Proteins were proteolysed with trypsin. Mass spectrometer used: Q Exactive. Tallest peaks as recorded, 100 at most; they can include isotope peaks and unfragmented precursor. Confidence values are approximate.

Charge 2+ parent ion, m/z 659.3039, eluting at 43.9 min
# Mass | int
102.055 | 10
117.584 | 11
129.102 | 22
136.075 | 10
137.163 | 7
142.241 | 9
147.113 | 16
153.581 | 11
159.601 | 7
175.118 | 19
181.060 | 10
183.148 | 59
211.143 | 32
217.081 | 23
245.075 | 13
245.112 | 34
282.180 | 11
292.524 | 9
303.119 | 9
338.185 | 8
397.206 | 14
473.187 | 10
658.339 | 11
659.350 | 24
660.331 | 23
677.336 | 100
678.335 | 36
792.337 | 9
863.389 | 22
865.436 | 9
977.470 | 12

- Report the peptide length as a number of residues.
  Peptide length = 11 residues.

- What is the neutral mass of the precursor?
  The expression (m/z − 1.00728) × 2 evaluates to 1316.593 Da.

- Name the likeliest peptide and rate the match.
  DEPLADPNQYR (confident)

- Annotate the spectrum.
  102.055 [Imm-E], 136.075 [Imm-Y], 175.118 [y1+], 217.081 [a2+], 245.075 [b2+], 282.180 [internal PLA], 338.185 [y2+], 397.206 [internal PLAD], 677.336 [y5+], 678.335 [y5+ 13C], 863.389 [y7+]

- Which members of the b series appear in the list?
  b2.

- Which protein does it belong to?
  Pup--protein ligase (NITMOv2_0805, A0A0K2G8H4), residues 230 to 240.

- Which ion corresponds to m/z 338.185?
  m/z 338.185 represents y2+, namely the last 2 residues (YR), charge 1+.